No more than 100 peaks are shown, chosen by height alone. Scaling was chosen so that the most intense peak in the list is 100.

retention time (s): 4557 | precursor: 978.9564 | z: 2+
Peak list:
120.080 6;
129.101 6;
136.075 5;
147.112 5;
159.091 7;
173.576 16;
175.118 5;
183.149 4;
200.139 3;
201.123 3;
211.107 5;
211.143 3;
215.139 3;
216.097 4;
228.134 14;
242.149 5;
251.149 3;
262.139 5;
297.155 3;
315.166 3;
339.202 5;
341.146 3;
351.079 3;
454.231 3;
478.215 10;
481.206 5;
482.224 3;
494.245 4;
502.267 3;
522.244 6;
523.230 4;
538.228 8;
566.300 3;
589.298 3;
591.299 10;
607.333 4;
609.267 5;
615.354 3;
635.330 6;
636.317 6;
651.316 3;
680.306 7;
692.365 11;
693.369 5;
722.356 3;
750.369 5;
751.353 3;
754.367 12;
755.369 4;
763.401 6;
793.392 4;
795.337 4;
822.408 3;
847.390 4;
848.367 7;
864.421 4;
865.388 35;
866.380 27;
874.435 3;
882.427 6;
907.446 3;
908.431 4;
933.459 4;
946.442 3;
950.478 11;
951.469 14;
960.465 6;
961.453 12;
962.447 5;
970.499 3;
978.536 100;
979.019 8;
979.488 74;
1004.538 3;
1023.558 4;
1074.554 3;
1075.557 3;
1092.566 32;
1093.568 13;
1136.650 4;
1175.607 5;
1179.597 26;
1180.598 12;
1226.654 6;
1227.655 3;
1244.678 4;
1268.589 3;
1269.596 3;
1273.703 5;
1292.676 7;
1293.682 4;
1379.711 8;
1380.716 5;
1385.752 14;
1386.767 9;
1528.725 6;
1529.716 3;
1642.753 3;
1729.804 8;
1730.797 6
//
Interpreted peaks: {"147.11": "y1", "262.14": "y2", "478.22": "y4", "591.30": "y5", "754.37": "y6", "882.43": "y7", "1092.57": "y9", "1179.60": "y10", "1292.68": "y11", "1379.71": "y12", "1528.73": "y13", "1642.75": "y14", "1729.80": "y15", "865.39": "y15²⁺", "228.13": "b2", "315.17": "b3", "129.10": "y1-H2O", "864.42": "y7-H2O", "1074.55": "y9-H2O", "211.11": "b2-NH3", "297.16": "b3-H2O", "200.14": "a2", "339.20": "int PIQ", "351.08": "int SNC[+45.9877]", "502.27": "int PIQY", "615.35": "int PIQYL", "136.08": "Y immonium", "755.37": "y6 iso1", "1075.56": "y9-H2O iso1", "1093.57": "y9 iso1", "1180.60": "y10 iso1", "1293.68": "y11 iso1", "1380.72": "y12 iso1", "1529.72": "y13 iso1", "1730.80": "y15 iso1"}
Candidate sequences:
* VQSNC[+45.9877]SLSPIQYLTDDK - high
Molecular formula: C82H133N21O30S2 | Calculated monoisotopic mass: 1955.8969 Da | Mass error: +0.7 ppm | Explained intensity: 35% | Cleavages seen: 13 of 16 | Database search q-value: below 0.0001 | Organism: Mus musculus | Precursor neutral mass: 1955.898 Da

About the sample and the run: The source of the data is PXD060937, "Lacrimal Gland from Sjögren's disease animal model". The sample analysed here came from Mus musculus. Sample details: material: lacrimal gland; strain: NOR/LtJ (NOD-derived); health: Sjögren's disease model (dry eye); time: 38 weeks of age; extract: urea lysate, S-Trap tryptic digest. Enzyme used for proteolysis: trypsin. The measurements used Orbitrap Fusion ETD as the mass spectrometer and HCD for fragmentation.